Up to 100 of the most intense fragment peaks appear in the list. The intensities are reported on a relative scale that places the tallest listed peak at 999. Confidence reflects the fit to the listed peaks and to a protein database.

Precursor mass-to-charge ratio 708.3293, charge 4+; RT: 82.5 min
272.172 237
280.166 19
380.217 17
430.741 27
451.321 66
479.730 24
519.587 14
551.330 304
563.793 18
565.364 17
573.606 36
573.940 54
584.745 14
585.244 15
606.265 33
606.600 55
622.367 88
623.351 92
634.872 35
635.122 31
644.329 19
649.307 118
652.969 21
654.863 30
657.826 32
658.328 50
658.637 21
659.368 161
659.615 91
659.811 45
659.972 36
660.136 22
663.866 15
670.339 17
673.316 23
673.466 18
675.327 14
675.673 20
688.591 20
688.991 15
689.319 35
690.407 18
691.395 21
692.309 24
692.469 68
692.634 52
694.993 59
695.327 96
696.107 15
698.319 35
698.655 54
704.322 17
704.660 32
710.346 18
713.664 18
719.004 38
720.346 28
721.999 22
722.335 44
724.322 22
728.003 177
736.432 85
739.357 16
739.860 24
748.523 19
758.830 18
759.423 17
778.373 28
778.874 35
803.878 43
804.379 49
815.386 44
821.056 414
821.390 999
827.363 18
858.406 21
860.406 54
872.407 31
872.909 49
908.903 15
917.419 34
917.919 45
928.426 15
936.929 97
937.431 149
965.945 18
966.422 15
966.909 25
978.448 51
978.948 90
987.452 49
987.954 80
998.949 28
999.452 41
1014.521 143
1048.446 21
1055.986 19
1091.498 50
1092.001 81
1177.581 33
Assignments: [(272.172, "y2 +PR"), (649.307, "y5 +PLS(ph)"), (720.346, "y6 +A"), (479.730, "y8++ +TH"), (758.830, "y12++"), (827.363, "y13++ +H"), (606.265, "y14+++ +Y"), (623.351, "b3 +(tmtpro)-FGN"), (736.432, "b4 +I"), (1014.521, "b6 +YD"), (1177.581, "b7 +Y"), (657.826, "b8++ +H"), (739.357, "b9++ +Y"), (803.878, "b10++ +E"), (872.407, "b11++ +H"), (936.929, "b12++ +E"), (987.452, "b13++ +T"), (658.637, "b13+++"), (1055.986, "b14++ +H"), (704.322, "b14+++"), (1091.498, "b15++ +A"), (728.003, "b15+++"), (551.330, "y5-H3PO4"), (622.367, "y6-H3PO4"), (759.423, "y7-H3PO4"), (380.217, "y7-H3PO4++"), (430.741, "y8-H3PO4++"), (563.793, "y10-H3PO4++"), (778.373, "y13-H3PO4++"), (917.419, "y15-H3PO4++"), (998.949, "y16-H3PO4++"), (978.448, "b13-H2O++"), (978.948, "b13-NH3++"), (606.600, "y14+++ isotope"), (658.328, "b8++ isotope"), (704.660, "b14+++ isotope"), (739.860, "b9++ isotope"), (778.874, "y13-H3PO4++ isotope"), (804.379, "b10++ isotope"), (872.909, "b11++ isotope"), (917.919, "y15-H3PO4++ isotope"), (937.431, "b12++ isotope"), (987.954, "b13++ isotope"), (999.452, "y16-H3PO4++ isotope"), (1092.001, "b15++ isotope")]
Possible peptides:
* (tmtpro)-FGNIYDYHYEHETHAPLS(ph)PR, 99%
Theoretical neutral mass: 2829.2873 Da; Bonds covered: 13 of 19; Protein: Gamete antigen 27/25 (PF3D7_1302100, Q8IEU2); Protein positions: 15-34

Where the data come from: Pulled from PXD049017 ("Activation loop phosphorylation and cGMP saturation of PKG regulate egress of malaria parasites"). Sample organism: Plasmodium falciparum 3D7. Sample details: strain: 3D7; material: schizonts; treatment: compound 2 for 2 h then washout for 15 min; extract: phosphopeptides (SMOAC TiO2 and Fe-NTA), high pH reversed-phase fraction; tmt mix: PKG-GFP control, pkg T695A and pkg T695E lines (rapamycin treated), 3 biological x 2 technical replicates; fraction: 4. Digested with trypsin. Fragmentation: CID; instrument: Orbitrap Eclipse.